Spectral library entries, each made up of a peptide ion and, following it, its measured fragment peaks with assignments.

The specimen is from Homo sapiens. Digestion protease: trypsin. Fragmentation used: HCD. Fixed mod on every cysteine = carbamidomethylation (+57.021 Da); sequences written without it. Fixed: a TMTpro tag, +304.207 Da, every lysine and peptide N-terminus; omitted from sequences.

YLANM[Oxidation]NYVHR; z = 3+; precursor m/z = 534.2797
110.071;1.000 H immonium,
120.081;0.185,
136.075;0.287 Y immonium,
158.092;0.130 y1-NH3,
175.119;0.548 y1,
227.744;0.108,
227.759;0.114,
230.171;0.470,
233.182;0.198,
305.215;0.515 intact tag,
312.178;0.098 y2,
323.226;0.287,
348.258;0.103,
362.237;0.139,
376.252;0.112,
388.290;0.198,
392.248;0.118,
404.285;0.078,
406.264;0.202,
411.243;0.134 y3,
418.300;0.097,
419.258;0.155,
419.303;0.194,
420.243;0.423,
421.246;0.543,
433.273;0.183,
434.257;0.558,
435.261;0.616,
448.295;0.074,
451.321;0.480,
461.305;0.166,
462.299;0.158,
463.285;0.383,
468.280;0.278 b1,
469.794;0.070,
470.290;0.292,
471.265;0.375,
485.283;0.275,
490.294;0.074,
506.290;0.077,
506.330;0.481,
512.943;0.081 p-CH4SO³⁺,
517.314;0.104,
520.278;0.103,
520.321;0.087,
520.818;0.158,
574.307;0.096 y4,
581.363;0.209 b2,
600.311;0.180,
647.370;0.121,
652.399;0.146 b3,
675.363;0.385,
688.351;0.117 y5,
724.444;0.072,
756.400;0.263,
766.450;0.116 b4,
774.437;0.106,
782.449;0.076,
783.453;0.110,
827.434;0.137,
878.413;0.074,
883.504;0.080,
911.496;0.091,
913.507;0.088
Certainty: secure, 99%

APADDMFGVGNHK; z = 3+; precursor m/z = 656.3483
110.071;0.345 H immonium,
120.080;0.626 F immonium,
136.075;0.076,
156.076;0.040,
157.096;0.038 internal-GV,
169.097;0.040 internal-PA,
175.118;0.049,
205.096;0.032 internal-FG,
227.751;0.048,
230.170;0.109,
233.178;0.037,
252.108;0.032 internal-NH,
284.123;0.100 internal-PAD,
294.693;0.248 y2²⁺,
305.214;0.233 intact tag,
334.688;0.094,
343.202;0.040 y3-NH3²⁺,
348.257;0.137 a1,
351.715;0.056 y3²⁺,
362.707;0.053,
371.712;0.085 y4-NH3²⁺,
376.252;0.689 b1,
380.227;0.104 y4²⁺,
387.700;0.056,
388.288;0.133,
399.150;0.201 internal-PADD,
429.760;0.045 y5²⁺,
449.756;0.033 y6-NH3²⁺,
451.320;0.654 y1,
453.221;0.032,
454.193;0.046,
458.270;0.085 y6²⁺,
461.304;0.036,
508.342;0.052,
530.189;0.062 internal-PADDM,
531.803;0.043 y7²⁺,
538.352;0.082,
544.340;0.101 b3,
588.377;0.262 y2,
650.325;0.038,
651.432;0.037,
659.367;0.176 b4,
668.371;0.034,
702.421;0.096 y3,
734.276;0.035,
742.415;0.079 y4-NH3,
759.442;0.325 y4,
762.434;0.034,
773.391;0.037,
774.393;1.000 b5,
778.398;0.040,
796.394;0.094 y12²⁺,
858.510;0.051 y5,
877.440;0.054 a6,
904.445;0.042,
905.434;0.488 b6,
906.957;0.036,
915.530;0.181 y6,
1024.509;0.044 a7,
1052.502;0.087 b7,
1062.596;0.056 y7,
1109.523;0.226 b8,
1208.590;0.046 b9,
1436.662;0.032
Certainty: secure, 99%

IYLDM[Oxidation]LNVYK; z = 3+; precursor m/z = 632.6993
120.081;0.025,
136.039;0.028,
136.076;0.214 Y immonium,
141.102;0.034,
169.097;0.049,
171.076;0.039,
182.045;0.085,
183.113;0.041,
186.123;0.150 internal-NV-CO,
199.071;0.070,
214.118;0.044 internal-NV,
228.134;0.098 internal-LN,
229.118;0.091 internal-LD,
230.171;0.102,
232.178;0.026,
233.132;0.052 internal-M[Oxidation]L-CO,
233.182;0.050,
246.043;0.030,
261.126;0.028 internal-M[Oxidation]L,
263.069;0.294 internal-DM[Oxidation],
277.154;0.029 internal-YL,
282.181;0.030,
305.215;0.148 intact tag,
347.727;0.036,
376.153;0.124 internal-LDM[Oxidation],
388.290;0.057,
390.305;0.121 a1,
392.181;0.093 internal-YLD,
405.743;0.039,
418.299;0.594 b1,
451.321;0.680 y1,
478.758;0.043,
479.260;0.052,
480.299;0.095,
480.800;0.117,
489.304;0.065,
489.805;0.105,
529.310;0.032,
537.811;0.048,
538.313;0.071,
539.214;0.027 internal-YLDM[Oxidation],
546.825;0.028,
551.816;0.029,
553.367;0.054 a2,
560.322;0.060,
560.823;0.090,
581.363;0.735 b2,
587.846;0.031,
610.357;0.051,
614.384;0.942 y2,
624.369;0.030,
666.449;0.047 a3,
694.446;0.377 b3,
711.473;0.054,
713.452;0.182 y3,
723.437;0.027,
808.472;0.029,
809.473;1.000 b4,
827.495;0.106 y4,
892.510;0.118 b5-CH4SO,
956.508;0.288 b5,
957.511;0.297 b5 13C,
1069.588;0.026 b6,
1070.599;0.029 b6 13C
Certainty: secure, 99%

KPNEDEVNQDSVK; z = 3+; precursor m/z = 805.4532
230.171;0.378,
232.179;0.070,
233.181;0.113,
305.215;0.271 intact tag,
355.266;0.112,
369.263;0.355 b1²⁺,
388.289;0.208,
451.321;1.000 y1,
456.172;0.060 internal-PNED,
539.332;0.087 b4²⁺,
550.390;0.298 y2,
575.391;0.056,
576.384;0.151,
577.381;0.170,
580.392;0.202,
581.394;0.215,
582.397;0.244,
585.215;0.082 internal-PNEDE,
596.341;0.056,
596.846;0.625 b5²⁺,
637.421;0.778 y3,
647.368;0.194,
661.367;0.796 b6²⁺,
696.904;0.146,
709.523;0.117 a1,
710.901;0.323 b7²⁺,
737.518;0.745 b1,
752.447;0.466 y4,
767.922;0.278 b8²⁺,
776.439;0.082,
799.779;0.129 p-NH3³⁺,
831.953;0.104 b9²⁺,
863.480;0.153 y5-NH3,
880.508;0.214 y5,
880.948;0.063 b10-NH3²⁺,
889.463;0.192 b10²⁺,
923.972;0.069 b11-H2O²⁺,
932.980;0.080 b11²⁺,
933.480;0.112 b11²⁺ 13C,
960.505;0.055,
994.551;0.391 y6,
1005.518;0.065,
1031.546;0.070,
1032.548;0.079,
1036.558;0.093,
1041.416;0.078,
1093.087;0.056,
1093.608;0.123,
1118.596;0.061,
1120.594;0.079,
1121.102;0.123,
1127.112;0.122,
1127.605;0.230,
1129.608;0.271,
1166.605;0.059,
1192.687;0.096 b5,
1222.661;0.118 y8,
1321.727;0.109 b6,
1517.680;0.067,
1521.693;0.057,
1522.700;0.063,
1622.793;0.057,
1660.801;0.089 y12-NH3,
1677.823;0.205 y12
Certainty: secure, 99%